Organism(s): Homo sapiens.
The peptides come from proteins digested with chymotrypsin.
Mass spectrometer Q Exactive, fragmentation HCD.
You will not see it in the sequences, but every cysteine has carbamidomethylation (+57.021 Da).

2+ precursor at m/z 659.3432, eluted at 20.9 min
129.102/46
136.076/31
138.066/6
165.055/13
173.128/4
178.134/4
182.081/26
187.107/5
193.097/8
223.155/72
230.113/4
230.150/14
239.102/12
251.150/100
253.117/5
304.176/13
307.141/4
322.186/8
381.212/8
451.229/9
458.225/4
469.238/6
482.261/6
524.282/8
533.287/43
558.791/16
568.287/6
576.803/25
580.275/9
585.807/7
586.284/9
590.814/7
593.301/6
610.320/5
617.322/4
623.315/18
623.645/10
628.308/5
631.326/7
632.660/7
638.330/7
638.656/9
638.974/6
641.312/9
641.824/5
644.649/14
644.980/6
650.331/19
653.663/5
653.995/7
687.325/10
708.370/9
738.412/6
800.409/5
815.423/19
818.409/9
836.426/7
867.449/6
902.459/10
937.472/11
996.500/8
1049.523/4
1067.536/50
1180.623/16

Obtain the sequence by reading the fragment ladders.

At charge 2+, a precursor m/z of 659.3432 gives a neutral mass of 1316.672 Da.

Start at 19.018 (water plus a proton) and follow the y series from the C-terminus:
y2 253.117: +234.099 = tentatively A + Y, or F + S, or H + P, order unknown
y3 381.212: +128.095 = K
y4 482.261: +101.049 = T
y5 610.320: +128.059 = Q
y6 738.412: +128.092 = K
y7 867.449: +129.037 = E
y8 996.500: +129.051 = E
y9 1067.536: +71.036 = A
y10 1180.623: +113.087 = L/I
Mass difference, last y ion to MH+: 137.06 = H

b ladder, read from the N-terminal end, beginning with a proton (1.007):
b2 251.150: +250.143 = tentatively H + L/I, order unknown
b3 322.186: +71.036 = A
b4 451.229: +129.043 = E
b5 580.275: +129.046 = E
b6 708.370: +128.095 = K
b7 836.426: +128.056 = Q
b8 937.472: +101.046 = T
Step from the last b ion to MH+ less water: 362.20 = a stretch of undetermined residues

From these steps alone: HLAEEKQTK(234.099 Da). Any L could be I.

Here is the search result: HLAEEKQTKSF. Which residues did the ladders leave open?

The gap of 234.099 is SF, calculated 234.100.
Its calculated mass is 1316.672 Da, and the precursor gives 1316.672.

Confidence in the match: 99%
Peak assignments: 223.155 is a2, 230.113 is int(QT), 230.150 is int(TK), 251.150 is b2, 253.117 is y2, 304.176 is b3-H2O, 322.186 is b3, 381.212 is y3, 451.229 is b4, 458.225 is int(AEEK), 469.238 is b8²⁺, 482.261 is y4, 524.282 is b9-H2O²⁺, 533.287 is b9²⁺, 568.287 is b10-NH3²⁺, 576.803 is b10²⁺, 580.275 is b5, 590.814 is y10²⁺, 610.320 is y5, 650.331 is precursor-H2O²⁺, 708.370 is b6, 738.412 is y6, 818.409 is b7-H2O, 836.426 is b7, 867.449 is y7, 937.472 is b8, 996.500 is y8, 1049.523 is y9-H2O, 1067.536 is y9, 1180.623 is y10